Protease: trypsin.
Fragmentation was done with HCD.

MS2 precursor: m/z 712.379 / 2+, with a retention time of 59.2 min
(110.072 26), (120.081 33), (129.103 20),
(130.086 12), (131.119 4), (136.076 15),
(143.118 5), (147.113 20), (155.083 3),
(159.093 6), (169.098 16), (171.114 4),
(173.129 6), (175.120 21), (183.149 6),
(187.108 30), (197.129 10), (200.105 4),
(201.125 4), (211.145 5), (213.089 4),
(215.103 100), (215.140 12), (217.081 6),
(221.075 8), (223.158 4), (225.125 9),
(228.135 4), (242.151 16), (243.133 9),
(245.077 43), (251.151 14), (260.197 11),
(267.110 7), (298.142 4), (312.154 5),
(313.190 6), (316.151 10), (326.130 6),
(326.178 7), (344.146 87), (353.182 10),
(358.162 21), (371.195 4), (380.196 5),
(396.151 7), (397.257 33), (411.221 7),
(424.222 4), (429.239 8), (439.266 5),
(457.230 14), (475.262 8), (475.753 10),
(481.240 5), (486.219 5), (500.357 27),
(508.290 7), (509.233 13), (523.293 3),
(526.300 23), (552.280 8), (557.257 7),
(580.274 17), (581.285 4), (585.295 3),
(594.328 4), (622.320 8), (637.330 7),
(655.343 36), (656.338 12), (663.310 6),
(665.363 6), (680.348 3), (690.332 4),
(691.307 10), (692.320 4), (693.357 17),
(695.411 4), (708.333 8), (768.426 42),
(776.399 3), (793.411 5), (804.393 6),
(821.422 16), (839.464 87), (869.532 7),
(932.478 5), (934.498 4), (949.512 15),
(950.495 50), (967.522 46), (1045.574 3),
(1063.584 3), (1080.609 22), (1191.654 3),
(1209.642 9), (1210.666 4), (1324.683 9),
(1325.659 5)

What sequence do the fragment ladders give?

A precursor at m/z 712.379 with charge 2+ means a neutral mass of 1422.743 Da.

The y series is read from the C-terminus and starts from water plus a proton (19.018):
y1 147.113: +128.095 = K
y2 260.197: +113.084 = L/I
y3 397.257: +137.060 = H
y4 526.300: +129.043 = E
y5 655.343: +129.043 = E
y6 768.426: +113.083 = L/I
y7 839.464: +71.038 = A
y8 967.522: +128.058 = Q
y9 1080.609: +113.087 = L/I
y10 1209.642: +129.033 = E
y11 1324.683: +115.041 = D
Remaining mass between the last y ion and MH+: 99.07 = V

Stepping through the b ions from the N-terminus, beginning from a proton (1.007):
b2 215.103: +214.096 = possibly D + V
b3 344.146: +129.043 = E
b4 457.230: +113.084 = L/I
b5 585.295: +128.065 = Q

It matches VDELQALEEHLK, which is 1422.735 Da by calculation. These steps cannot tell L from I.

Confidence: 99%
Fragment annotation: 147.11 [y(1)] | 260.20 [y(2)] | 397.26 [y(3)] | 526.30 [y(4)] | 655.34 [y(5)] | 768.43 [y(6)] | 839.46 [y(7)] | 967.52 [y(8)] | 1080.61 [y(9)] | 1209.64 [y(10)] | 1324.68 [y(11)] | 215.10 [b(2)] | 344.15 [b(3)] | 457.23 [b(4)] | 585.30 [b(5)] | 129.10 [y(1)-H2O] | 130.09 [y(1)-NH3] | 508.29 [y(4)-H2O] | 637.33 [y(5)-H2O] | 949.51 [y(8)-H2O] | 950.50 [y(8)-NH3] | 475.26 [y(8)-H2O(2+)] | 475.75 [y(8)-NH3(2+)] | 1063.58 [y(9)-NH3] | 187.11 [a(2)] | 316.15 [a(3)] | 200.11 [int QA] | 215.14 [int EL-CO] | 217.08 [int DE-CO] | 223.16 [int HL-CO] | 225.13 [int EL-H2O] | 242.15 [int LQ] | 243.13 [int EL] | 245.08 [int DE] | 251.15 [int HL] | 267.11 [int EH] | 313.19 [int LQA] | 353.18 [int ELQ-H2O] | 358.16 [int DEL] | 371.20 [int ELQ] | 380.20 [int EHL] | 396.15 [int EEH] | 486.22 [int DELQ] | 509.23 [int LEEH] | 110.07 [immonium H]